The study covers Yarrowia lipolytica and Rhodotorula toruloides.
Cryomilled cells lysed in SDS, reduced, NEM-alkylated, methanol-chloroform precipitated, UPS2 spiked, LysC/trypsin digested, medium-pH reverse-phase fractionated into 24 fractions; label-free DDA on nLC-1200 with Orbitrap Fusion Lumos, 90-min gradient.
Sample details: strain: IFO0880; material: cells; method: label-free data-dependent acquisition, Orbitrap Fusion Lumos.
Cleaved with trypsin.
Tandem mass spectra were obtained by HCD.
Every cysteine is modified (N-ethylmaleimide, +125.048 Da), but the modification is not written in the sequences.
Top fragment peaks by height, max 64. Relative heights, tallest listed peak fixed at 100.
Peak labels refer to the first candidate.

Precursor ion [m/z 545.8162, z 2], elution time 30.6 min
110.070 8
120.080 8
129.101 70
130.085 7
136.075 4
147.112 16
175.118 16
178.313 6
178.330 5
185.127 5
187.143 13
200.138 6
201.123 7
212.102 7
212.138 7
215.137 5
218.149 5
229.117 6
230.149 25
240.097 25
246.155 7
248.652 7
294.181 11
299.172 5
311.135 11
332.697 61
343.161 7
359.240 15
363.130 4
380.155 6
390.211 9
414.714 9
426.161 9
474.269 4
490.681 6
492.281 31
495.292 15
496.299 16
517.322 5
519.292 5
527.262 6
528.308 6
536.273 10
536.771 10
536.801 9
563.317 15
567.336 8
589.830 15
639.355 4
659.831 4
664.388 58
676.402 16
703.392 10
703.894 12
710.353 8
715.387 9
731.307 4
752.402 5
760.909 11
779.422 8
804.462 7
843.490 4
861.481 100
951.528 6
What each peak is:
y1 +K 147.11
y2 +F 294.18
y4 +PT 492.28
y5 +A 563.32
y6 +L 676.40
y7 +Q 804.46
y8 +G 861.48
y9^2+ +K 495.29
b2 +TK 230.15
b5 +GQL 528.31
y1-H2O 129.10
y1-NH3 130.09
y4-H2O 474.27
b2-H2O 212.14
int GQL 299.17
immonium F 120.08
First choice: TKGQLAPTFK
How sure: high, 99%
Not ruled out: none found
Modified residues: none; Precursor mass error: -0.4 ppm; Share of listed intensity explained: 41%; Cleavages seen: 8 of 9; Observed mass: 1089.618 Da; Order taken from the database: P7-T8